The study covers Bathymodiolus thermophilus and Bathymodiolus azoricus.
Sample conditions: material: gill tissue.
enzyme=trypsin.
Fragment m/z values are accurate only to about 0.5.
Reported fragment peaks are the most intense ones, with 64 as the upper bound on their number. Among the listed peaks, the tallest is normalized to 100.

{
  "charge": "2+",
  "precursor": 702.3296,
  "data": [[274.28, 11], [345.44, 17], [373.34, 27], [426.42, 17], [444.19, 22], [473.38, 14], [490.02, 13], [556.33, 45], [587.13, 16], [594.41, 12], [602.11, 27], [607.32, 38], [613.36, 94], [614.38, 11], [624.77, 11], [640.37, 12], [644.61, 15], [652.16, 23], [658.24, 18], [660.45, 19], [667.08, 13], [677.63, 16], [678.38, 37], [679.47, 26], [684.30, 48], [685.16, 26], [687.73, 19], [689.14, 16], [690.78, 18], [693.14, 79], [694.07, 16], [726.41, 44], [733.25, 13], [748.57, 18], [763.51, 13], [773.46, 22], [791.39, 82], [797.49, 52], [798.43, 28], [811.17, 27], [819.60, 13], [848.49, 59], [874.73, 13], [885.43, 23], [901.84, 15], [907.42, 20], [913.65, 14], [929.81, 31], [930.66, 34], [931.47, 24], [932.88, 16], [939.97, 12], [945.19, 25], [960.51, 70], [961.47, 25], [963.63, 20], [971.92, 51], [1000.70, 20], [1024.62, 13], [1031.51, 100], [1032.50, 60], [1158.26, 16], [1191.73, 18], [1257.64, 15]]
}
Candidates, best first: {"DTGVAYAIGDYMK": 0.99}
Mods: none; Chemical formula: C62H94N14O21S; Theoretical neutral mass: 1402.6439 Da; Explained intensity: 55%; Bonds covered: 10 of 12; Precursor neutral mass: 1402.645 Da
Interpreted peaks:
b3: 274.28
b4: 373.34
b5: 444.19
y4: 556.33
y11 2+: 594.41
b6: 607.32
y5: 613.36
y5 M+1: 614.38
b7-H2O: 660.45
b7: 678.38
parent-H2O 2+: 693.14
y6: 726.41
a8: 763.51
b8-H2O: 773.46
b8: 791.39
y7: 797.49
y7 M+1: 798.43
b9: 848.49
y8: 960.51
y8 M+1: 961.47
b10: 963.63
y9: 1031.51
y9 M+1: 1032.50
b12: 1257.64